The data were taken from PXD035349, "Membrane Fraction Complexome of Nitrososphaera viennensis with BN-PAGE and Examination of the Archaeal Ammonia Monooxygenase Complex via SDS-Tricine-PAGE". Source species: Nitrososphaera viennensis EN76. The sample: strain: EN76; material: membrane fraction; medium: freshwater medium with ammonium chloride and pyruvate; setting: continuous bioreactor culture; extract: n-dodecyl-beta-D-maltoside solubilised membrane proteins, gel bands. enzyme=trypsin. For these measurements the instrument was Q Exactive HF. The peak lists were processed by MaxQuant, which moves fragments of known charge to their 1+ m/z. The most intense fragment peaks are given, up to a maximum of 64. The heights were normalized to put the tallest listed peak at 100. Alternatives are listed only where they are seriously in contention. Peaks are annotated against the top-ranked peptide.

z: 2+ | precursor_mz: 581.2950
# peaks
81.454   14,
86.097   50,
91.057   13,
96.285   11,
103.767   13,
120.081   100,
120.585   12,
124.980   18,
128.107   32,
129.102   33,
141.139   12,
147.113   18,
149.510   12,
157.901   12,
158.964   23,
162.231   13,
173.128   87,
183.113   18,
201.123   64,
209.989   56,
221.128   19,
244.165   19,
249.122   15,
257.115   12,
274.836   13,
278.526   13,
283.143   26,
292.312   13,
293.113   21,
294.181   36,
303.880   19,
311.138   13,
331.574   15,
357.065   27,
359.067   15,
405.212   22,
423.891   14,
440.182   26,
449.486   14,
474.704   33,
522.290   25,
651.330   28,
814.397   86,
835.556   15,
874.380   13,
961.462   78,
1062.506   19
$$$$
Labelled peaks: [(147.11, "y1 +K"), (294.18, "y2 +F"), (522.29, "y4 +VE"), (651.33, "y5 +E"), (814.40, "y6 +Y"), (961.46, "y7 +F"), (1062.51, "y8 +T"), (201.12, "b2 +VT"), (129.10, "y1-18"), (405.21, "y3-18"), (183.11, "b2-18"), (173.13, "a2"), (221.13, "internal-TF-28"), (249.12, "internal-TF"), (283.14, "internal-FY-28"), (293.11, "internal-YE"), (311.14, "internal-FY"), (440.18, "internal-FYE"), (120.08, "imm. F")]
Match: VTFYEVEFK
Reliability: very high, 99%
Elemental formula: C57H80N10O16
Error: +0.1 ppm
Matched intensity: 58%
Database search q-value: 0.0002
Protein match: Uncharacterized protein (NVIE_2798, A0A060HUA5)
Position in protein: 7-15
Taxon: Nitrososphaera viennensis
Residues whose order the peaks leave open: V6-E7